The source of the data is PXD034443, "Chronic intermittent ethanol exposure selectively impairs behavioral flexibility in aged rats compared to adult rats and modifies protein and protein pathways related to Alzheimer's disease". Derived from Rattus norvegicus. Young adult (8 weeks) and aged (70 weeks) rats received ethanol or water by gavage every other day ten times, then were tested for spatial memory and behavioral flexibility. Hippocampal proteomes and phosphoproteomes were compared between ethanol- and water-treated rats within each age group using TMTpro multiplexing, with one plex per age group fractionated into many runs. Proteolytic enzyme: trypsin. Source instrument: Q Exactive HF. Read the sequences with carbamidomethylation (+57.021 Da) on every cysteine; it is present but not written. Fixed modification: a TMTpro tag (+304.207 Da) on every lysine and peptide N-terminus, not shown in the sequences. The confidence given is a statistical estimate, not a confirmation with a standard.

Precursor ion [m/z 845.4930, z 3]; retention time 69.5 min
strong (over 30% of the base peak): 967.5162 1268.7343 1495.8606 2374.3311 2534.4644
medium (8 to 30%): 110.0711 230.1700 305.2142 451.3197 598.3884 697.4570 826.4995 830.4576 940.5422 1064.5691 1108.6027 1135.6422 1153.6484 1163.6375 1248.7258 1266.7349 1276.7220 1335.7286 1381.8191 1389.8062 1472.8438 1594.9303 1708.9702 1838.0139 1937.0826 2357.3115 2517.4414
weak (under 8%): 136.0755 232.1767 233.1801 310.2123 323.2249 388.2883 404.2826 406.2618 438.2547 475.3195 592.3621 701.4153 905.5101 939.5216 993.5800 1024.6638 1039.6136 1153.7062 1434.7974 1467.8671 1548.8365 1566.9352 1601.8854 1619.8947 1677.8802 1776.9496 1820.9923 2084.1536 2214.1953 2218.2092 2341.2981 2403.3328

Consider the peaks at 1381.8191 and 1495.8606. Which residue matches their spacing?
Taking the difference yields 114.0415, in agreement with asparagine (N), residue mass 114.0429.

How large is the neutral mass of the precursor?
2533.457 Da = 3 × (m/z − 1.00728).

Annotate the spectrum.
- tag ion, 305.21
- b_1+, 406.26
- y_1+, 451.32
- b_3+, 592.36
- y_2+, 598.39
- y_3+, 697.46
- y_4+, 826.50
- y_5+, 940.54
- b_4+, 1024.66
- y_6+, 1039.61
- y_7-H2O+, 1135.64
- y_7+, 1153.65
- b_5+, 1153.71
- y_8-H2O+, 1248.73
- y_8+, 1266.73
- b_6+, 1268.73
- b_7+, 1381.82
- a_8+, 1467.87
- b_8+, 1495.86
- a_9+, 1566.94
- b_9+, 1594.93
- b_10+, 1708.97
- b_11-NH3+, 1820.99
- b_11+, 1838.01
- b_12+, 1937.08
- b_13+, 2084.15
- parent+, 2534.46

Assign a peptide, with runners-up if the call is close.
1) TSVKEDLNVNEVFK (99%)

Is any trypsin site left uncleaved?
missed=1; after K4.

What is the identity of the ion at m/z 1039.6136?
It is y_6+ at m/z 1039.6136: the last 6 residues (VNEVFK), charge 1+.